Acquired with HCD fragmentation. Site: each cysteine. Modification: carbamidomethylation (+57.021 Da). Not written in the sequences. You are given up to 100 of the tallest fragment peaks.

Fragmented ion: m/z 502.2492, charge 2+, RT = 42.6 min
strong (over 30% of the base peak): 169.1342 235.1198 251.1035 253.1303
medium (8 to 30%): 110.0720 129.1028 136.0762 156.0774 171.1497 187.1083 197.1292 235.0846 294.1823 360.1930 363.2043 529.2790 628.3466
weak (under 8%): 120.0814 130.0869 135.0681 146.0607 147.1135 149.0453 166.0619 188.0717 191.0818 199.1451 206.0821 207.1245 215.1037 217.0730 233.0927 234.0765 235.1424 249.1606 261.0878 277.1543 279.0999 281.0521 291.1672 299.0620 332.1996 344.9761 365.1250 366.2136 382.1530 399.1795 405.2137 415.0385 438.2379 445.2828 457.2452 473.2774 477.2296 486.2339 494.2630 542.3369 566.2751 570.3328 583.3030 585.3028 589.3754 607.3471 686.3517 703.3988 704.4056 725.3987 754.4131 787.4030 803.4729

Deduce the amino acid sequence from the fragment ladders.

Precursor: m/z 502.2492; charge: 2+; neutral mass: 1002.484 Da.

y series, C-terminal residue first, counted from water plus a proton (19.018):
y1 156.0774: +137.0596 = H
y2 253.1303: +97.0529 = P
y3 366.2136: +113.0833 = L/I
y4 529.2790: +163.0654 = Y
y5 628.3466: +99.0676 = V
y6 725.3987: +97.0521 = P
From the last y ion to the intact peptide (MH+): 278.09 = a mass that would fit D + Y, or F + M, or M + M(+15.99)

So far the sequence reads {278.09}PVYLPH, with masses in place of the unread parts. Mass does not tell L from I, so L stands for either.

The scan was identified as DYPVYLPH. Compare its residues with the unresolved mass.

Gap 278.09 -> DY (278.090)
Whole peptide: calculated 1002.481 Da, measured 1002.484.

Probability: 0.99
Marked peaks: 156.0774 y1 +H | 253.1303 y2 +P | 366.2136 y3 +L | 529.2790 y4 +Y | 628.3466 y5 +V | 725.3987 y6 +P | 363.2043 y6++ | 279.0999 b2 +DY | 235.1198 y2-H2O | 261.0878 b2-H2O | 251.1035 a2 | 169.1342 internal PV-CO | 197.1292 internal PV | 249.1606 internal YL-CO | 277.1543 internal YL | 360.1930 internal YPV | 473.2774 internal PVYL | 570.3328 internal PVYLP | 110.0720 H immonium | 136.0762 Y immonium